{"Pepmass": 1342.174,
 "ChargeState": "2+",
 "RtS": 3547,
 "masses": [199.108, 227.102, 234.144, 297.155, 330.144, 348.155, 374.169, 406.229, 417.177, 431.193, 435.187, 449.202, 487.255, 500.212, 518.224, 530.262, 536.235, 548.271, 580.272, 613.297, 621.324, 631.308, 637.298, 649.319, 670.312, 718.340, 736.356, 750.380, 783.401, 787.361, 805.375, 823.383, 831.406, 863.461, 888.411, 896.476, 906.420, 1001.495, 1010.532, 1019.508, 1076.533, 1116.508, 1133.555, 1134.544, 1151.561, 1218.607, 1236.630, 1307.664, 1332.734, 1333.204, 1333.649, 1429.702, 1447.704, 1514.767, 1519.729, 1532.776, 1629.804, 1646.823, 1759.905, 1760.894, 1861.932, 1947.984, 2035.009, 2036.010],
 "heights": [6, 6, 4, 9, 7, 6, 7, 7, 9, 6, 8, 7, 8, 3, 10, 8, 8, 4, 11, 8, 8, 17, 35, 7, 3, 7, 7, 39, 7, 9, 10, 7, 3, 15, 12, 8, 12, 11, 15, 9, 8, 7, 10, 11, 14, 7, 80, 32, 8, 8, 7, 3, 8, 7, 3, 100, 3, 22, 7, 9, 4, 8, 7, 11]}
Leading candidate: TPSYSISSTLNPQAPEFILGC[Propionamide]TASK (0.90)
PTMs: propionamide on C21
Elemental formula: C118H187N29O40S
Species: Homo sapiens
Observed mass: 2682.333 Da
Peak labels:
b2: 199.108
int PE: 227.102
y2: 234.144
int PQA: 297.155
int PSY-H2O: 330.144
int PSY: 348.155
int PEF: 374.169
y4: 406.229
b4-H2O: 431.193
int PSYS: 435.187
b4: 449.202
int PEFI: 487.255
b5-H2O: 518.224
b5: 536.235
int PSYSI: 548.271
y5: 580.272
a6: 621.324
b6-H2O: 631.308
y6: 637.298
b6: 649.319
b7-H2O: 718.340
b7: 736.356
y7: 750.380
b8-H2O: 805.375
b8: 823.383
y8: 863.461
b9-H2O: 906.420
y9: 1010.532
b10-H2O: 1019.508
b11-H2O: 1133.555
b11: 1151.561
y11-H2O: 1218.607
y11: 1236.630
y12: 1307.664
precursor-NH3++: 1333.649
b14-H2O: 1429.702
b14: 1447.704
y14-H2O: 1514.767
y14: 1532.776
y15-NH3: 1629.804
y15: 1646.823
y16: 1759.905
y16 13C: 1760.894
y18: 1947.984
y19: 2035.009
y19 13C: 2036.010

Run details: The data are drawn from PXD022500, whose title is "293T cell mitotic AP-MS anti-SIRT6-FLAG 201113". Taxon: Homo sapiens. Experimental condition: strain: HEK293T; material: cells; treatment: paclitaxel (mitotic arrest); time: mitosis; medium: DMEM with 10% fetal bovine serum; extract: anti-FLAG immunoprecipitation, in-gel digest. The digest was prepared with trypsin. Acquisition: HCD on Q Exactive HF.